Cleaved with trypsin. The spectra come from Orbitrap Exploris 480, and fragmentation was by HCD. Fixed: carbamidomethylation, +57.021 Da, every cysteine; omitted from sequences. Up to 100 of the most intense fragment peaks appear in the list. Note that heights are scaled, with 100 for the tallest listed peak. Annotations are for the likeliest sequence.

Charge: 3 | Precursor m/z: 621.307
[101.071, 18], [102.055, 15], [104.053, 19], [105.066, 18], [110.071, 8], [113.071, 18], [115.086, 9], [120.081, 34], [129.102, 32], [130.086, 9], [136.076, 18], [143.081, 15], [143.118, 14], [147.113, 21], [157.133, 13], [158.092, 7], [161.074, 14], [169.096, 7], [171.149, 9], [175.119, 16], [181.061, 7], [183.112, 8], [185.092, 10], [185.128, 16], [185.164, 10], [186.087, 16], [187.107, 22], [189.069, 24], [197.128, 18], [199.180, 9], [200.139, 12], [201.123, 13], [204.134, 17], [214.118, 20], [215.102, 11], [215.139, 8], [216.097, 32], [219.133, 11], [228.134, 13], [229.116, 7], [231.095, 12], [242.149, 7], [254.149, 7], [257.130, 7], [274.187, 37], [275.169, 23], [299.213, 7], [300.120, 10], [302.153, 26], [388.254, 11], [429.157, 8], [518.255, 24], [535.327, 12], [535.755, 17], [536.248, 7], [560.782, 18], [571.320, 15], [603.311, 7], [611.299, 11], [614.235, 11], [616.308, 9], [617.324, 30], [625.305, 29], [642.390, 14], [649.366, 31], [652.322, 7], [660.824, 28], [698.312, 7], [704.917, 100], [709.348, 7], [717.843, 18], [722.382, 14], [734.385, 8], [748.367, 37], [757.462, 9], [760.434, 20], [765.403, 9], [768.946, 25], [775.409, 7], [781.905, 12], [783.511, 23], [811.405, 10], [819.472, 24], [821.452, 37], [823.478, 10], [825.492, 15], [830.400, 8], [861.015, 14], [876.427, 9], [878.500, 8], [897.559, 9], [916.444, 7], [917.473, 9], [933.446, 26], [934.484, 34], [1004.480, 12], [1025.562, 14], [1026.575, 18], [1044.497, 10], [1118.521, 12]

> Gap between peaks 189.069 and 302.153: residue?
The difference is 113.084, which corresponds to leucine or isoleucine (L/I), residue mass 113.084.

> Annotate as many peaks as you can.
175.119  y1 +R
274.187  y2 +V
518.255  y4 +ED
617.324  y5 +V
748.367  y6 +M
876.427  y7 +Q
933.446  y8 +G
1004.480  y9 +A
1118.521  y10 +N
616.308  y11^2 +L
189.069  b2 +GM
302.153  b3 +L
158.092  y1-NH3
161.074  a2
101.071  Q immonium
102.055  E immonium
104.053  M immonium

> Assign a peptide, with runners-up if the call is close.
GMLVTELNAGQMVEDVR [very strong]
Another precursor seems to contribute: VDHKLEVPSDEANLDGLNFLAGK (4+, m/z 621.07): y1 147.113, y2 204.134, b2 215.102, y3 275.169, y4 388.254, y6 649.366, b6 722.382, y8 819.472, b7 821.452